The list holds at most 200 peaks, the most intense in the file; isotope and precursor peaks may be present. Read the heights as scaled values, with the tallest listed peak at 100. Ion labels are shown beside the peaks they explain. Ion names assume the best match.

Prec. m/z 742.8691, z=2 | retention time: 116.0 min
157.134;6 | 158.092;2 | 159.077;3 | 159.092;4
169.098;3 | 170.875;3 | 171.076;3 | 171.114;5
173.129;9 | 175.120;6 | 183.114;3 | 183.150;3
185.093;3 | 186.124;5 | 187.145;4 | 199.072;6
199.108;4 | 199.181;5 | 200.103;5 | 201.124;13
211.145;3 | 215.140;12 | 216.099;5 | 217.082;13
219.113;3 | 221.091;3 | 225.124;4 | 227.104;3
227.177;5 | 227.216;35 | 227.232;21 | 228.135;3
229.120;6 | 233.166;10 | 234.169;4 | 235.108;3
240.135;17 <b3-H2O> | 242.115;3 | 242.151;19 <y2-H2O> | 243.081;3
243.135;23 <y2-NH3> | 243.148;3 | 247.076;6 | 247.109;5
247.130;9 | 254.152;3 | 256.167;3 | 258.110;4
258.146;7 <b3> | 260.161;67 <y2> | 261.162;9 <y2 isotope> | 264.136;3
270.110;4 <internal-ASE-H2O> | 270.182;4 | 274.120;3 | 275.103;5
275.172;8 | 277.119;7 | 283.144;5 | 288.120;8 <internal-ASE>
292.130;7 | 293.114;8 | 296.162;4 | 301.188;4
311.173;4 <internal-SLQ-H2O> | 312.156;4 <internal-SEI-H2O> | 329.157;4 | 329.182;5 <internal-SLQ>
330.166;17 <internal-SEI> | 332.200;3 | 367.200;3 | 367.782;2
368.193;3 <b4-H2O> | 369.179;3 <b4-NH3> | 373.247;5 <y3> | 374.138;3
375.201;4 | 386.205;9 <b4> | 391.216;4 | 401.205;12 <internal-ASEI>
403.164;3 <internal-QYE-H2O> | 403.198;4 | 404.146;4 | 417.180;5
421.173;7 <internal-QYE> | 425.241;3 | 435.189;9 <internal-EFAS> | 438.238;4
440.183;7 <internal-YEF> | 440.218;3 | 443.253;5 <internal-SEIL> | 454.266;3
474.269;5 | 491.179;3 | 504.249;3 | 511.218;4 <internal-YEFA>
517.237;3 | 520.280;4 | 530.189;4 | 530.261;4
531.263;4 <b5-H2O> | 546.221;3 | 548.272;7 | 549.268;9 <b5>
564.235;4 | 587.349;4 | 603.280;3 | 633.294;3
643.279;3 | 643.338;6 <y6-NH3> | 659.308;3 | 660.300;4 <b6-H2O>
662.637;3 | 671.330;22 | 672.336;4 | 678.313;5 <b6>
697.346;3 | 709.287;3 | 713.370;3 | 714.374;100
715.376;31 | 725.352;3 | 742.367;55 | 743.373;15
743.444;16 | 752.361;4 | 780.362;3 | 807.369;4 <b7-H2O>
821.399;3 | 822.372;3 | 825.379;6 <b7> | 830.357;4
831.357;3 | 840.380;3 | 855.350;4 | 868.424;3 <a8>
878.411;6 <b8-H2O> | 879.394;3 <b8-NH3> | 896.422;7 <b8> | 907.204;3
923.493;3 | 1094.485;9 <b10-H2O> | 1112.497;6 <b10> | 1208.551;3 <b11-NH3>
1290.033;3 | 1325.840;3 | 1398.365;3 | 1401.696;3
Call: GSLQYEFASEILQ
Confidence: 0.99
Modified residues: none; Chemical formula: C67H101N15O23; Calculated mass: 1483.7195 Da; Precursor error: +2.8 ppm; Share of listed intensity explained: 31%; Cleavages seen: 8 of 12; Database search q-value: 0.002; Measured neutral mass: 1483.724 Da; Residues the ladder does not order: G1-L3, S9-E10, L12-Q13

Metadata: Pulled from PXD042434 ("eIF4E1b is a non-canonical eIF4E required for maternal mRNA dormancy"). Sample species: Danio rerio. Enzyme used for proteolysis: trypsin. Fragmentation type: HCD.